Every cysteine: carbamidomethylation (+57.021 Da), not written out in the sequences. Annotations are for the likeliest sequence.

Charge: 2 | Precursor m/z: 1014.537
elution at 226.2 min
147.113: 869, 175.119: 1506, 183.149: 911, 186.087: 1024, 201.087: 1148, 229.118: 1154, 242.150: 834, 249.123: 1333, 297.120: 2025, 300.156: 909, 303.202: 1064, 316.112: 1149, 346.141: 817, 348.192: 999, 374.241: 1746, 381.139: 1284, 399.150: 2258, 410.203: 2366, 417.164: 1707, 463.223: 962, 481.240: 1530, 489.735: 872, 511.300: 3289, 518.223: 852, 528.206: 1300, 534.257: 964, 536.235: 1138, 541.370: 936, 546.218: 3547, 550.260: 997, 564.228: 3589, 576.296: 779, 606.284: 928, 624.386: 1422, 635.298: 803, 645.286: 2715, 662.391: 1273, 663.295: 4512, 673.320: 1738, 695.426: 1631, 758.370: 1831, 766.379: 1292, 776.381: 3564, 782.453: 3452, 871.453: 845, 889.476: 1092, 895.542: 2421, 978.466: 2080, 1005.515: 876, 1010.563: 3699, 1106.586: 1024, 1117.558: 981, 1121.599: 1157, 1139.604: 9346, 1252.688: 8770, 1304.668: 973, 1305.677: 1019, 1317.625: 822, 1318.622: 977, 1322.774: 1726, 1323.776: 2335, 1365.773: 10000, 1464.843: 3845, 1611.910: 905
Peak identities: y1 (147.11); y3 (303.20); y4 (374.24); y5 (511.30); y6 (624.39); y7 (695.43); y8 (782.45); y9 (895.54); y10 (1010.56); y11 (1139.60); y12 (1252.69); y13 (1365.77); y14 (1464.84); y15 (1611.91); b2 (201.09); b3 (316.11); b4 (417.16); b5 (564.23); b6 (663.30); b7 (776.38); y11-H2O (1121.60); b4-H2O (399.15); b5-H2O (546.22); b6-H2O (645.29); b7-H2O (758.37); b8-H2O (871.45); a5 (536.24); int. DL (229.12); int. TF (249.12); int. TFV (348.19)
Suggested sequence: EADTFVLIEDLSALHAGVK
Confidence: secure, 99%
Calculated monoisotopic mass: 2027.0575 Da
Matched intensity: 68%
Bond coverage: 16 of 18
Measured neutral mass: 2027.059 Da
Residues whose order the peaks leave open: E1-A2, G17-V18

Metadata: Sample details: organism: Synechococcus; treatment: cyanophage infection. Proteolysis was carried out with trypsin. Acquisition: HCD on Q Exactive.